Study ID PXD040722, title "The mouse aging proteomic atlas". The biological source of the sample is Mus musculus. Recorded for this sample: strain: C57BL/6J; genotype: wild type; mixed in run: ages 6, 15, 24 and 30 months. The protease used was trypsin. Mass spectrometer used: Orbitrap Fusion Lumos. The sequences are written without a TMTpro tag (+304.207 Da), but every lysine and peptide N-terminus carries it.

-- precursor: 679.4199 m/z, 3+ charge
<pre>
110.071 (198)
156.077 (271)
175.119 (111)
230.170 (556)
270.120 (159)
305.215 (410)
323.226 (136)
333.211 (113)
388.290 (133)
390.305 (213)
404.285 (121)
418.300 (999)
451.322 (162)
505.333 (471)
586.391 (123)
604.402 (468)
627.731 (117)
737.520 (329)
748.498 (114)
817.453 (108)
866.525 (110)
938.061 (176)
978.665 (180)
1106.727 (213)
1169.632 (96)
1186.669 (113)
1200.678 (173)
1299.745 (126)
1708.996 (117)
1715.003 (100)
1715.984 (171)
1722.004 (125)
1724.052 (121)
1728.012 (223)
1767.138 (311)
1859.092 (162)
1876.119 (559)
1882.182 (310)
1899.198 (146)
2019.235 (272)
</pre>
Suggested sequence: KIQQLKN[+0.9840]NH
Estimated confidence: very high
Modifications: deamidation on N7
Monoisotopic mass: 2035.2360 Da
Precursor error: +0.9 ppm
Matched intensity: 28%
Bond coverage: 7 of 8
Protein: ATPase inhibitor, mitochondrial (Atp5if1, O35143)
Protein positions: 98-106
Neutral mass: 2035.238 Da
Order taken from the database: K6-N7
Identified fragments:
<pre>
110.071 (198) Imm-H
156.077 (271) y1
175.119 (111) ?
230.170 (556) ?
270.120 (159) y2
305.215 (410) intact tag
323.226 (136) ?
333.211 (113) ?
388.290 (133) ?
390.305 (213) ?
404.285 (121) ?
418.300 (999) ?
451.322 (162) ?
505.333 (471) ?
586.391 (123) ?
604.402 (468) ?
627.731 (117) ?
737.520 (329) b1
748.498 (114) ?
817.453 (108) y4
866.525 (110) ?
938.061 (176) ?
978.665 (180) b3
1106.727 (213) b4
1169.632 (96) y7-NH3
1186.669 (113) y7
1200.678 (173) ?
1299.745 (126) y8
1708.996 (117) ?
1715.003 (100) ?
1715.984 (171) ?
1722.004 (125) ?
1724.052 (121) ?
1728.012 (223) ?
1767.138 (311) b7
1859.092 (162) ?
1876.119 (559) ?
1882.182 (310) ?
1899.198 (146) ?
2019.235 (272) ?
</pre>